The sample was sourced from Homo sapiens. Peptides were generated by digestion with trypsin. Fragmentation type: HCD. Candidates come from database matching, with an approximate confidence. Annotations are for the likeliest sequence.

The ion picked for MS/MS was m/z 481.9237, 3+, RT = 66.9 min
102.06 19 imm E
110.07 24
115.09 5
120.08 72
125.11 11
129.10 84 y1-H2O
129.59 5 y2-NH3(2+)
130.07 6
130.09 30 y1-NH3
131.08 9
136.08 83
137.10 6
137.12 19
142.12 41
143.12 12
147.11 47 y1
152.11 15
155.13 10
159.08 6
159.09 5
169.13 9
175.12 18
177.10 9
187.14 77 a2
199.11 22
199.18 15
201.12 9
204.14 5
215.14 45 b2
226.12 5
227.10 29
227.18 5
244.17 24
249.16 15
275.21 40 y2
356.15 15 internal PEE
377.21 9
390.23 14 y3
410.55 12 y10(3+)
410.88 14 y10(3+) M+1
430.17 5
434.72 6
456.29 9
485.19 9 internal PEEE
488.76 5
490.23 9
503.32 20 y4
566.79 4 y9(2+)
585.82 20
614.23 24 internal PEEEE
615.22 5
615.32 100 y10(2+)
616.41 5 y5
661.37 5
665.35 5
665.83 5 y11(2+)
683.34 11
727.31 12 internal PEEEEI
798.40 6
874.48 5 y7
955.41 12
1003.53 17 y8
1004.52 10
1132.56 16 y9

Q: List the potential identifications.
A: LTPEEEEILN[Deamidated]KK
Certainty: near certain, 99%
Other contenders: -